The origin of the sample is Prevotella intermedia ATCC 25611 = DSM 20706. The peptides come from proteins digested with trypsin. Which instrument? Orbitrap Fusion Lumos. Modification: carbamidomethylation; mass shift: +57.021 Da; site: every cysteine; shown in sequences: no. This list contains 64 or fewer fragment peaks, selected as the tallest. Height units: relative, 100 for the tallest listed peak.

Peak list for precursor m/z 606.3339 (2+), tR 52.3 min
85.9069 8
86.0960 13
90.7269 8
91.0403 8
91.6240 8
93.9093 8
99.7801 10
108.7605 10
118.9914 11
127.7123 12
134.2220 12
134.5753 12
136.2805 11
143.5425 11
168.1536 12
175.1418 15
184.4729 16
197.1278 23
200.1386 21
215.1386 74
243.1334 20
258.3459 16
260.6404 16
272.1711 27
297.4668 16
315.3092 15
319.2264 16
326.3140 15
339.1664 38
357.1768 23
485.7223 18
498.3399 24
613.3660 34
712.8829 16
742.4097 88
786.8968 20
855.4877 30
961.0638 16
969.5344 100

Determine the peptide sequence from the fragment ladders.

Taking the precursor at m/z 606.3339 with its charge of 2+, we get a neutral mass of 1210.653 Da.

Stepping through the y ions from the C-terminus, beginning from water plus a proton (19.018):
y2 272.1711: +253.1533 = perhaps P + R (order unknown)
y4 498.3399: +226.1688 = a mass that would fit L/I + L/I
y5 613.3660: +115.0261 = D
y6 742.4097: +129.0437 = E
y7 855.4877: +113.0780 = L/I
y8 969.5344: +114.0467 = N
Between the last y ion and the whole peptide (MH+): 242.13 = perhaps E + L/I, or K + N (order unknown)

b ions, from the N-terminus, starting at a proton (1.007):
b2 243.1334: +242.1261 = perhaps E + L/I, or K + N (order unknown)
b3 357.1768: +114.0434 = N

Result: <gap 242.1261>NLED<gap 226.1688><gap 253.1533>, incomplete where a mass is shown. Leu and Ile weigh the same, so both are written L.

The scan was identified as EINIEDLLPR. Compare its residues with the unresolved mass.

EI accounts for the 242.1261 gap (calc. 242.127).
LL accounts for the 226.1688 gap (calc. 226.168).
PR accounts for the 253.1533 gap (calc. 253.154).
Whole peptide: calculated 1210.656 Da, measured 1210.653.

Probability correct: 99%
Assignments:
| m/z | ion |
|---|---|
| 969.53 | y8 |
| 742.41 | y6 |
| 215.14 | a2 |
| 339.17 | b3-H2O |
| 613.37 | y5 |
| 855.49 | y7 |
| 272.17 | y2 |
| 498.34 | y4 |
| 357.18 | b3 |
| 243.13 | b2 |
| 86.10 | immonium L/I |